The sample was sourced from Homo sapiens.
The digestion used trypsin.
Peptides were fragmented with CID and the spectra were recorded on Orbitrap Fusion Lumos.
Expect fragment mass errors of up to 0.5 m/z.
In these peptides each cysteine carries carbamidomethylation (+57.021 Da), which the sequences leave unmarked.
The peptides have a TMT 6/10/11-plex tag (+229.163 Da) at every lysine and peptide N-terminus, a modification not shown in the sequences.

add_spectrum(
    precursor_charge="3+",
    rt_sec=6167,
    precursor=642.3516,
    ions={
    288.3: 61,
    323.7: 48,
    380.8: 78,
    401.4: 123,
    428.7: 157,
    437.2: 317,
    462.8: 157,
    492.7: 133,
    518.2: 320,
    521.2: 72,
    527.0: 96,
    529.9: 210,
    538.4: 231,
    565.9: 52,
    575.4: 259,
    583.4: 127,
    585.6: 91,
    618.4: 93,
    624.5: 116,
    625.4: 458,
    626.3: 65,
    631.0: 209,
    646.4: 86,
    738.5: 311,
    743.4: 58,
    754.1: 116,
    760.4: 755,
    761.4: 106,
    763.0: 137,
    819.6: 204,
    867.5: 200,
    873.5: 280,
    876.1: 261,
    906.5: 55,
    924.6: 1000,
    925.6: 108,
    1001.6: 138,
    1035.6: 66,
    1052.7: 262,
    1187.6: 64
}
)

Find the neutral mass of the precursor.
Neutral mass = 3 × (m/z − 1.00728) = 1924.033 Da.

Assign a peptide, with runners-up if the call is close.
NSSGANLQGELSHIIR
Certainty: very high

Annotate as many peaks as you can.
924.6 y8+
760.4 b6+
625.4 y5+
518.2 b3+
437.2 b7++
738.5 y6+
873.5 b7+
1052.7 y9+
876.1 b15++
575.4 b4+
538.4 y4+
529.9 b9++
819.6 b14++
867.5 y7+
462.8 y8++
1001.6 b8+
763.0 b13++
583.4 y10++
401.4 y3+
754.1 b13-H2O++
925.6 y8+ 13C
761.4 b6+ 13C
527.0 y9++
618.4 a5+
585.6 b10-H2O++
646.4 b5+
380.8 b6++
1035.6 y9-NH3+
626.3 y5+ 13C
1187.6 b10+
288.3 y2+
743.4 b6-NH3+
906.5 y8-H2O+
323.7 b5++

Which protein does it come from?
Zinc finger ZZ-type and EF-hand domain-containing protein 1 (ZZEF1, O43149), residues 142 to 157.

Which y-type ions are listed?
y2, y3, y4, y5, y6, y7, y8, y9 and y10.

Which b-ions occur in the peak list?
b3, b4, b5, b6, b7, b8, b9, b10, b13, b14 and b15.